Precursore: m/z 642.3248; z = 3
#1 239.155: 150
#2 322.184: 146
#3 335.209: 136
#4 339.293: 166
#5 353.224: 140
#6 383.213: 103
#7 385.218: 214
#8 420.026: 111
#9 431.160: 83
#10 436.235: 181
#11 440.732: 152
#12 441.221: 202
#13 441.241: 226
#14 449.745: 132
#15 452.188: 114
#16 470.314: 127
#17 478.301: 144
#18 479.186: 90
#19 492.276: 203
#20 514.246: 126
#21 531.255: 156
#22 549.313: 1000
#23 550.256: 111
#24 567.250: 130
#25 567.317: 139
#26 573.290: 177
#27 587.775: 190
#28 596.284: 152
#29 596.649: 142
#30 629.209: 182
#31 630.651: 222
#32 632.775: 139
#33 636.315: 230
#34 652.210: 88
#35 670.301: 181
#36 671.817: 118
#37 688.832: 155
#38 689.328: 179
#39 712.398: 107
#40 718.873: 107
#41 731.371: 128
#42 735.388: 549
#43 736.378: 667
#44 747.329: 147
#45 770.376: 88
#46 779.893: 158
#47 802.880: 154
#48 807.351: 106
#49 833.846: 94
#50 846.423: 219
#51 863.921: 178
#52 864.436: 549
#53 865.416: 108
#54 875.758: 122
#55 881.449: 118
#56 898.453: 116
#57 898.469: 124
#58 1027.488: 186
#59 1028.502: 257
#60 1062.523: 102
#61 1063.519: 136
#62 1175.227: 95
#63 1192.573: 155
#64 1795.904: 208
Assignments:
322.184,y2 +FR
436.235,y3 +N
549.313,y4 +I
735.388,y5 +W
864.436,y6 +E
1027.488,y7 +Y
514.246,y7^2+
712.398,b6
385.218,b7^2+ +G
898.469,b8 +E
688.832,b11^2+ +YEW
846.423,y6-H2O
239.155,b2-H2O
353.224,b3-NH3
567.317,b5-NH3
881.449,b8-NH3
440.732,b8-H2O^2+
441.221,b8-NH3^2+
736.378,b12-H2O^2+
636.315,parent-H2O^3+
689.328,b11^2+ iso1
Rank 1: QKLVDQGEYEWINFR (99%)
Modified residues: none; Calculated mass: 1923.9479 Da; Precursor error: +2.4 ppm; Explained intensity: 48%; Bond coverage: 8 of 14; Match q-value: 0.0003; Neutral mass: 1923.953 Da

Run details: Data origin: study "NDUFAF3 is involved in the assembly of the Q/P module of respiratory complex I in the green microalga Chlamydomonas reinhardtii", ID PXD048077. Taxon: Chlamydomonas reinhardtii. Recorded for this sample: material: purified mitochondria; extract: immunoprecipitation eluate. Proteolysis: trypsin. Source instrument: Q Exactive.